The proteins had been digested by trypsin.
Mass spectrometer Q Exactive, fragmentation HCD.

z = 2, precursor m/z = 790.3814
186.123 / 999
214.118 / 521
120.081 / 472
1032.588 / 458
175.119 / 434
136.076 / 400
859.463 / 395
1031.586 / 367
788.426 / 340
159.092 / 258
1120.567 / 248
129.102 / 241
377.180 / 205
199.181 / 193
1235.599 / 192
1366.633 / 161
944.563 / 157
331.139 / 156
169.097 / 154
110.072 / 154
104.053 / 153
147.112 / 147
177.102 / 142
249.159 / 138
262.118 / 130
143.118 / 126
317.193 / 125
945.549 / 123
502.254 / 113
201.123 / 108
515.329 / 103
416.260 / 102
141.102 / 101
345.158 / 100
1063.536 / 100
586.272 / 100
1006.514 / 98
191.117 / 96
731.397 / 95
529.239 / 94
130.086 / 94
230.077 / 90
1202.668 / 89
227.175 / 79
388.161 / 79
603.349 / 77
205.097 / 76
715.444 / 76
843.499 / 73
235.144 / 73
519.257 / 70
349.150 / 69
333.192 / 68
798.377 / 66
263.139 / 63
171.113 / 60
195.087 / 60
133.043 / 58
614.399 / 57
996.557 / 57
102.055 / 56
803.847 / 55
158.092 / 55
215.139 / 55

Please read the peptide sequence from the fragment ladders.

The precursor appears at m/z 790.3814 with charge 2+; its neutral mass is 1578.748 Da.

Take water plus a proton (19.018) as the start and read the y series from the C-terminus:
y1 175.119: +156.101 = R
y3 377.180: +202.061 = a gap (could be A + M, or D + S, in either order)
y5 603.349: +226.169 = a gap consistent with L/I + L/I
y? 731.397: +128.048 = a gap (could be Q, or A + G, in either order)
y? 788.426: +57.029 = G
y? 859.463: +71.037 = A
y? 1006.514: +147.051 = F
y? 1063.536: +57.022 = G
y? 1120.567: +57.031 = G
y? 1235.599: +115.032 = a gap consistent with D
y? 1366.633: +131.034 = M
Difference between MH+ and the last y ion: 213.12 = a gap (could be G + R, or N + V, in either order)

Series: b; read from: N-terminus; start: a proton (1.007):
b2 214.118: +213.111 = a gap (could be G + R, or N + V, in either order)
b3 345.158: +131.040 = M

Putting the steps together: [213.111]M[115.032]GGFAG[128.048][226.169][202.061]R. This is not a full sequence.

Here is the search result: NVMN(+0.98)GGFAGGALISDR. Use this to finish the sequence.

Gap 213.111 -> NV (213.111)
Gap 115.032 -> N(+0.98) (115.027)
Gap 128.048 -> GA (128.059)
Gap 226.169 -> LI (226.168)
Gap 202.061 -> SD (202.059)
The whole peptide comes to 1578.746 Da, against 1578.748 measured.

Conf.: almost certain
Ions assigned: 104.053 is imm. M, 120.081 is imm. F, 158.092 is y1-NH3+, 175.119 is y1+, 177.102 is int(GF-CO), 186.123 is a2+, 199.181 is int(LI-CO), 201.123 is int(IS), 205.097 is int(GF), 214.118 is b2+, 227.175 is int(LI), 230.077 is int(N(+0.98)GG), 262.118 is int(GGF), 345.158 is b3+, 377.180 is y3+, 603.349 is y5+, 731.397 is y7+, 788.426 is y8+, 859.463 is y9+, 1006.514 is y10+, 1063.536 is y11+, 1120.567 is y12+, 1235.599 is y13+, 1366.633 is y14+